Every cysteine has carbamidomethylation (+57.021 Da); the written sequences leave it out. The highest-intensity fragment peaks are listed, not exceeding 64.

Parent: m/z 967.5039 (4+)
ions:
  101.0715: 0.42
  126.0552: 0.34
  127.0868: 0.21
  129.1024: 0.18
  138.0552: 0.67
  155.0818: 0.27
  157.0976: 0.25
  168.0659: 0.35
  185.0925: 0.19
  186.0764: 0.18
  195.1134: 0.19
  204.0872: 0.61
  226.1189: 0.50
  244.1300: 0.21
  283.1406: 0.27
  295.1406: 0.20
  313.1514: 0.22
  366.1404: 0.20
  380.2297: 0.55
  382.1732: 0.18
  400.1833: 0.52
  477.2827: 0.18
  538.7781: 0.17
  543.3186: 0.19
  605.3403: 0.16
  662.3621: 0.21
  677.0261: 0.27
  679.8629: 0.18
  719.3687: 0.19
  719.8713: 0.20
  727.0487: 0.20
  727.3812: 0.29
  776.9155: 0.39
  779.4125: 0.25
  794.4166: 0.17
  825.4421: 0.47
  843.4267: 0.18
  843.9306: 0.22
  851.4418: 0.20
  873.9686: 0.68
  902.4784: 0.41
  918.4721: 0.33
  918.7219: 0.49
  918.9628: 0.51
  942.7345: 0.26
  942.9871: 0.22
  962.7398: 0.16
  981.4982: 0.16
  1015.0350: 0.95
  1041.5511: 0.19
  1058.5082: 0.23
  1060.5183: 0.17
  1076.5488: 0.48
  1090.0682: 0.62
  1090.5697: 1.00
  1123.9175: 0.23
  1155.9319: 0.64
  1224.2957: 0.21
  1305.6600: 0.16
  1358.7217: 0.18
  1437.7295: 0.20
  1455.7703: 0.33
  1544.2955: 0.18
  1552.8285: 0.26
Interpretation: SARSPPGKPQGPPPQGGNQPQGPPPPPGKPQGPPPQGGNK [strong]
Explained intensity: 40%
Explained peaks: y21++ 1015.0350; y18++ 873.9686; y36+++ 1155.9319; internal PPGK 380.2297; y11 1076.5488; y17++ 825.4421; Imm-Q 101.0715; y19++ 902.4784; y16++ 776.9155; y15 1455.7703; internal PQG 283.1406; y21+++ 677.0261; y16 1552.8285; y2-NH3 244.1300; y9 851.4418; y15-NH3++ 719.8713; internal PPGKP 477.2827; y14++ 679.8629; y14 1358.7217; y1-H2O 129.1024; y8 794.4166; y11++ 538.7781; internal PPGKPQ 605.3403; y27++ 1305.6600

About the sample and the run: Species of origin: Homo sapiens. Sample conditions: material: stimulated saliva; extract: LysC and trypsin digest; method: nano-LC C18 reversed phase, Q Exactive HF, top12 DDA HCD. The data were collected using HCD fragmentation.